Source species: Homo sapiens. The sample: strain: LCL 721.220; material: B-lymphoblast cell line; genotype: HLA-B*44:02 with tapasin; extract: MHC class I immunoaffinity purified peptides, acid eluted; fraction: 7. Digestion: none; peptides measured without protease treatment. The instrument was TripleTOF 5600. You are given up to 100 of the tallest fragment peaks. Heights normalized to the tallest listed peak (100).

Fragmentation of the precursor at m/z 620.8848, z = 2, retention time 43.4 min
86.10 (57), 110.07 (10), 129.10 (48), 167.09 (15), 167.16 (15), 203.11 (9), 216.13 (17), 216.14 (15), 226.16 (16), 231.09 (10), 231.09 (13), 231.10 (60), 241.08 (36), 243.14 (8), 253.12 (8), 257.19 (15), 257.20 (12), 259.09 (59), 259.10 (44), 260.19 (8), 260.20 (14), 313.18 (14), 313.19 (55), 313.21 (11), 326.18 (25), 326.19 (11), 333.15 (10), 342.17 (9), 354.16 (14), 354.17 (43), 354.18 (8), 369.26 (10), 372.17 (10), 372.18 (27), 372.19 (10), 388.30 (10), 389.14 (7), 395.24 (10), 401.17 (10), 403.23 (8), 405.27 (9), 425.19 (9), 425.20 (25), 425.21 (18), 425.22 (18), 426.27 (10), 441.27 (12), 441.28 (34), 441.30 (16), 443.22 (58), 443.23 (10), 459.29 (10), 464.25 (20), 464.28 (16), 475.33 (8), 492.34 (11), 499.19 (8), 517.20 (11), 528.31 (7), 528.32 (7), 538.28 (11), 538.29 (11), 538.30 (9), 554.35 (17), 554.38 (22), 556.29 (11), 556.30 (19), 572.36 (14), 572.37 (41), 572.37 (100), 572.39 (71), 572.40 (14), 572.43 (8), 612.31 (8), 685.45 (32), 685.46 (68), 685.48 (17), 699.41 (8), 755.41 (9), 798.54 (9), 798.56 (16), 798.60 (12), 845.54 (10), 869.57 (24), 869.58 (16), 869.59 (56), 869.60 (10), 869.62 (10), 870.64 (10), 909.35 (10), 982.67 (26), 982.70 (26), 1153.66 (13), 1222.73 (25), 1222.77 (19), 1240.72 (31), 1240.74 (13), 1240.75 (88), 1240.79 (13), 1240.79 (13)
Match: EEIAIIPSKKL
Probability correct: 99%
Modified residues: none
Elemental formula: C57H101N13O17
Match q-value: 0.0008
Source protein: Small ribosomal subunit protein eS17 (RPS17, P08708)
Location: 36-46
Organism: Homo sapiens
Neutral mass: 1239.755 Da
Peak labels:
260.20: y2
388.30: y3
475.33: y4
572.37: y5
685.46: y6
798.54: y7
869.58: y8
982.67: y9
259.09: b2
372.18: b3
443.22: b4
556.30: b5
241.08: b2-H2O
354.17: b3-H2O
425.20: b4-H2O
538.29: b5-H2O
231.10: a2
1240.75: precursor
426.27: int(IPSK)
441.28: int(PSKK)
86.10: L/I immonium